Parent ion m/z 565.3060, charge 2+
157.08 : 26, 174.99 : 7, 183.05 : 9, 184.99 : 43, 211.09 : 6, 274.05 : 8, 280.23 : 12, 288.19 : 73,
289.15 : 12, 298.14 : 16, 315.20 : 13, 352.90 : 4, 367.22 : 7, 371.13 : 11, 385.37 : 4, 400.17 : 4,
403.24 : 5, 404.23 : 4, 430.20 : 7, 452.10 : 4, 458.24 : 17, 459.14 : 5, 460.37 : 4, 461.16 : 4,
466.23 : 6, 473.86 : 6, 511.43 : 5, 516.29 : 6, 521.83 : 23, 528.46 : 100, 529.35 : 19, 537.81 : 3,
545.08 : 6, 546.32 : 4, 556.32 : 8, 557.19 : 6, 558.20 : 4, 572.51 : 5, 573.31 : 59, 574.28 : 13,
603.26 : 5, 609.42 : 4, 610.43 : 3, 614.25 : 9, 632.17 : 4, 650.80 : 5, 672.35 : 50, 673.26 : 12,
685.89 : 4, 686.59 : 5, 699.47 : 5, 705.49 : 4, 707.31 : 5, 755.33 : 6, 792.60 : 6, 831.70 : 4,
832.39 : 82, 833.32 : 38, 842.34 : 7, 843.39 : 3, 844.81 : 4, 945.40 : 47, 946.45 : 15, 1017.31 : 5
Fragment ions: 174.99 -> y1 +R; 288.19 -> y2 +L; 403.24 -> y3 +D; 516.29 -> y4 +I; 573.31 -> y5 +G; 672.35 -> y6 +V; 832.39 -> y7 +C[+57.0215]; 945.40 -> y8 +L; 521.83 -> y9 2+ +P; 184.99 -> b2 +SP; 298.14 -> b3 +L; 458.24 -> b4 +C[+57.0215]; 614.25 -> b6 +VG; 842.34 -> b8 +ID; 280.23 -> b3-H2O; 430.20 -> a4; 157.08 -> a2 or y1-H2O; 459.14 -> b4 isotope; 574.28 -> y5 isotope; 673.26 -> y6 isotope; 833.32 -> y7 isotope; 843.39 -> b8 isotope; 946.45 -> y8 isotope
Peptide call: SPLC[+57.0215]VGIDLR, probability 99%
Elemental formula: C48H84N14O15S
Monoisotopic mass: 1128.5961 Da
Error: +1.2 ppm
Share of listed intensity explained: 63%
Bonds covered: 9 of 9
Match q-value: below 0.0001
Protein match: Orotidine-5'-phosphate decarboxylase (pyrF, D6GQ14)
Protein's organism: Filifactor alocis
Neutral mass: 1128.597 Da

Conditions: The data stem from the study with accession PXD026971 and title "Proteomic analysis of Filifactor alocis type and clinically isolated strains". The sample derives from Filifactor alocis. Conditions of this sample: material: cells; medium: fastidious anaerobe agar; time: 3 days; extract: tryptic digest (PreOmics iST). Proteins were digested with trypsin. Tandem mass spectra were obtained on Orbitrap Fusion by means of HCD fragmentation. Expect fragment mass errors of up to 0.5 m/z.